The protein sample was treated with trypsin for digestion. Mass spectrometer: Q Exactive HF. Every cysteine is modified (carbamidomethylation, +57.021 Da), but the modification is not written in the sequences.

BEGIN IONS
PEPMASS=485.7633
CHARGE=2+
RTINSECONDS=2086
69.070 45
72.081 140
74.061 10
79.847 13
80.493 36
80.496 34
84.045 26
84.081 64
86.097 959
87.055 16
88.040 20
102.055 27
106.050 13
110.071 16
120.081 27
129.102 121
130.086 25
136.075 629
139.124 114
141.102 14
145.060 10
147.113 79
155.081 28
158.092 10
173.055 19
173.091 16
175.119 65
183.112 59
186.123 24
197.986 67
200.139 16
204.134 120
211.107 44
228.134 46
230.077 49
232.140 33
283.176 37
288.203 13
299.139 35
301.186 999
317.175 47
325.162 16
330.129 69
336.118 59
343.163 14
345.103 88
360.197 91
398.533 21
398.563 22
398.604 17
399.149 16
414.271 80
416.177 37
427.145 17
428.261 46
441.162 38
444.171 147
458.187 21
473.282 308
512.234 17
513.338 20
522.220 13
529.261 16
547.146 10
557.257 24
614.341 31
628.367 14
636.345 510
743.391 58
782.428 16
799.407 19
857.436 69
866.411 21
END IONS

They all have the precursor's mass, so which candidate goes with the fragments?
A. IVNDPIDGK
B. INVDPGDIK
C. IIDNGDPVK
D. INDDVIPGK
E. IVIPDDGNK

Option D: INDDVIPGK.

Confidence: 0.99
What each peak is: y3 (301.19), L/I immonium (86.10), int NDDV (444.17), V immonium (72.08), y1-H2O (129.10), y2 (204.13), int NDD (345.10), y4 (414.27), y1 (147.11), int DDV (330.13), y8 (857.44), K-NH3 immonium (84.08), y7 (743.39), int ND (230.08), b2 (228.13), b2-NH3 (211.11), b4-NH3 (441.16), y3-H2O (283.18), int PG (155.08), y1-NH3 (130.09), y2-H2O (186.12), b5 (557.26), b4 (458.19), y5 (513.34), D immonium (88.04), a5 (529.26), a2 (200.14), N immonium (87.06), y6 (628.37), b3 (343.16)
Probably mixed in: DGYYIQGR, charge 2, m/z 486.23; its peaks: b2 (173.06), y1 (175.12), y2 (232.14), b3 (336.12), y3 (360.20), y4 (473.28), y5 (636.35), y6 (799.41)